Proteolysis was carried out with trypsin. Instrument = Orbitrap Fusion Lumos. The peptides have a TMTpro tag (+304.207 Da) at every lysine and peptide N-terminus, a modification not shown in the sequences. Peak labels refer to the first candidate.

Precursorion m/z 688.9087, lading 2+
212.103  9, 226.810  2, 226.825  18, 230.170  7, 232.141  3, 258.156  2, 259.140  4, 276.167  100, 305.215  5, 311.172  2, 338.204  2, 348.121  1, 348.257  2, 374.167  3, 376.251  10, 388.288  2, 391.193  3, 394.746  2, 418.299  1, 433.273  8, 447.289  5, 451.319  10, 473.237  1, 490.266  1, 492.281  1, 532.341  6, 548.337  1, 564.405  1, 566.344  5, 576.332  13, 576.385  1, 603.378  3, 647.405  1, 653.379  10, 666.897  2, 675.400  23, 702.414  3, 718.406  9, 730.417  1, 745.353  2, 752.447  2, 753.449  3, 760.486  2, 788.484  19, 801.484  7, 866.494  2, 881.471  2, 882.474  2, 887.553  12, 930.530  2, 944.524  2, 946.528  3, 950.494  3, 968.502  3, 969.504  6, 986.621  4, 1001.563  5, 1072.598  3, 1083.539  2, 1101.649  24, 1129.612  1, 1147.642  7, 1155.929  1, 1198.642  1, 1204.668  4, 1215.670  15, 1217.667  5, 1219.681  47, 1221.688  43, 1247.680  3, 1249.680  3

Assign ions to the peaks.
y(2) at 276.167, y(3) at 391.193, y(4) at 490.266, y(6) at 702.414, y(7) at 801.484, y(8) at 930.530, y(9) at 1001.563, b(1) at 376.251, b(2) at 447.289, b(3) at 576.332, b(4) at 675.400, b(5) at 788.484, b(6) at 887.553, b(7) at 986.621, b(8) at 1101.649, y(2)-H2O at 258.156, y(2)-NH3 at 259.140, y(3)-NH3 at 374.167, y(4)-NH3 at 473.237, y(9)-H2O++ at 492.281, a(1) at 348.257, a(3) at 548.337, a(4) at 647.405, a(5) at 760.486, intact tag at 305.215

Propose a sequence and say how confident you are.
- AAEVLVVDTR - 0.99
Probably co-isolated: QVADYSMPNVSDK, 3+, precursor 688.03. Ions: y(1) at 451.319, b(2) at 532.341, y(2) at 566.344, b(3) at 603.378, y(3) at 653.379, b(4) at 718.406, y(4) at 752.447, y(5) at 866.494, b(5) at 881.471, b(6) at 968.502